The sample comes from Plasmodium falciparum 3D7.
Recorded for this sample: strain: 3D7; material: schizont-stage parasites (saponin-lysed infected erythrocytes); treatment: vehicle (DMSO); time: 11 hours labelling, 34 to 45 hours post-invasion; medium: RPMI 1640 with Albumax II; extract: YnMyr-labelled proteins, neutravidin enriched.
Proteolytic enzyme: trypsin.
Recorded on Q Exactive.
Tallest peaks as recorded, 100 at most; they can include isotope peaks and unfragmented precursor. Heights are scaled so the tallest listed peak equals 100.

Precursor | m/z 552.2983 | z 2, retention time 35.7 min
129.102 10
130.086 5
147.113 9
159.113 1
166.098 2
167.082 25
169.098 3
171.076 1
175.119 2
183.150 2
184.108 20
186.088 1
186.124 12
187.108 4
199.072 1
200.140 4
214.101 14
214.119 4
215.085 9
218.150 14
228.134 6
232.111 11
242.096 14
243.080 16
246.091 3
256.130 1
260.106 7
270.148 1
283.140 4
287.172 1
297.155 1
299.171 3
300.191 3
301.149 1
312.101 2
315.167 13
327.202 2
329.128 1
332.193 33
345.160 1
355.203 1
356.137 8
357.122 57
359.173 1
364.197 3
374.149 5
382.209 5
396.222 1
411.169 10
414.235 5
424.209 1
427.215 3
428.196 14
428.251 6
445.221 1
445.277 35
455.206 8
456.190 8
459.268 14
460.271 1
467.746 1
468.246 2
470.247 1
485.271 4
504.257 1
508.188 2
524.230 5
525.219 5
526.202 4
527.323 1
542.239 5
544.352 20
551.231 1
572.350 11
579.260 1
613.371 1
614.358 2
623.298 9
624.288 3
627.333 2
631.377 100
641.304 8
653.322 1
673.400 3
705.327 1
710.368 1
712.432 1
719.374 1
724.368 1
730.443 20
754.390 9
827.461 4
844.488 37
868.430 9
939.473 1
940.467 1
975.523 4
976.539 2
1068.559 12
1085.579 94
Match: QMNVSVINAK
P(correct): 0.99
Theoretical neutral mass: 1102.5805 Da | Precursor mass error: +1.4 ppm | Intensity explained: 61% | Backbone bonds with an ion: 8 of 9 | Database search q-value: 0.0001 | From protein: 60S ribosomal protein L32 (PF3D7_0903900, Q8I3B0) | Protein positions: 114-123 | Neutral mass: 1102.582 Da | Order taken from the database: S5-V6
Interpreted peaks: 147.11 [y1], 218.15 [y2], 332.19 [y3], 445.28 [y4], 631.38 [y6], 730.44 [y7], 844.49 [y8], 975.52 [y9], 260.11 [b2], 374.15 [b3], 129.10 [y1-H2O], 130.09 [y1-NH3], 200.14 [y2-H2O], 315.17 [y3-NH3], 428.25 [y4-NH3], 527.32 [y5-NH3], 613.37 [y6-H2O], 712.43 [y7-H2O], 827.46 [y8-NH3], 414.24 [y8-NH3 2+], 242.10 [b2-H2O], 243.08 [b2-NH3], 356.14 [b3-H2O], 357.12 [b3-NH3], 455.21 [b4-H2O], 456.19 [b4-NH3], 542.24 [b5-H2O], 641.30 [b6-H2O], 754.39 [b7-H2O], 868.43 [b8-H2O], 939.47 [b9-H2O], 232.11 [a2], 159.11 [int(VS-CO)], 169.10 [int(VS-H2O)], 186.09 [int(NA)], 186.12 [int(NV-CO)], 187.11 [int(VS)], 214.12 [int(NV)], 228.13 [int(IN)], 246.09 [int(MN)], 283.14 [int(NVS-H2O)], 299.17 [int(INA)], 300.19 [int(SVI)], 301.15 [int(NVS)], 327.20 [int(VIN)], 345.16 [int(MNV)]